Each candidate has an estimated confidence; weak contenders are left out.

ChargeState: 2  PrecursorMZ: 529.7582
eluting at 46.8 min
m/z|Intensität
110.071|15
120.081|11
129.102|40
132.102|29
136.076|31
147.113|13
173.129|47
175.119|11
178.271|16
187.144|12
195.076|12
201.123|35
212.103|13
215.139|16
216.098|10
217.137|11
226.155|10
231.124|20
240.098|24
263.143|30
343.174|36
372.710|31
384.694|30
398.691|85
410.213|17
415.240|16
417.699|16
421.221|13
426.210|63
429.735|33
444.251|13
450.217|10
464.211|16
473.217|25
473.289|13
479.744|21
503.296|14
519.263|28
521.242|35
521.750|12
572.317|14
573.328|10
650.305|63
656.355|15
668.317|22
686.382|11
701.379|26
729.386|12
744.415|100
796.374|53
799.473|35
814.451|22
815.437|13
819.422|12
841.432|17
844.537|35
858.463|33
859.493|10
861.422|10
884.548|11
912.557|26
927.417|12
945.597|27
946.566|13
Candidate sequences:
* [Gln->pyro-Glu]-QQYKHQML [0.98]
Modifications: cyclisation to pyroglutamate on the N-terminus
Precursor error: +0.3 ppm
Explained intensity: 31%
Bonds covered: 5 of 7
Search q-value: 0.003
Protein match: YLP motif-containing protein 1 (YLPM1, P49750)
Protein positions: 121-128
Organism: Homo sapiens
Measured neutral mass: 1057.502 Da
Order not shown by the fragments: Q1-Q2, K4-H5
Peak identities: 110.071 Imm-H; 132.102 y1; 136.076 Imm-Y; 212.103 a2; 240.098 b2; 263.143 y2; 398.691 b6(2+); 410.213 y6(2+); 464.211 b7(2+); 521.242 p-NH3(2+); 650.305 b5-H2O; 656.355 y5; 668.317 b5; 796.374 b6; 819.422 y6; 927.417 b7

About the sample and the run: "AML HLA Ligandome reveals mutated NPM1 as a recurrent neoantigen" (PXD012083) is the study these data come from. This one is from Homo sapiens. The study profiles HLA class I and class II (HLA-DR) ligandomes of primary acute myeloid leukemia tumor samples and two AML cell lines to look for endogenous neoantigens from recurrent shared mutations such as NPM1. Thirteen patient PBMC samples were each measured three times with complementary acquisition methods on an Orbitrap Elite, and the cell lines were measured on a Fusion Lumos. Sample details: clinical group: acute myeloid leukemia; extract: HLA-bound peptides (immunoprecipitation). The peptides under study were measured in the absence of a protease digestion step. Ions fragmented via HCD.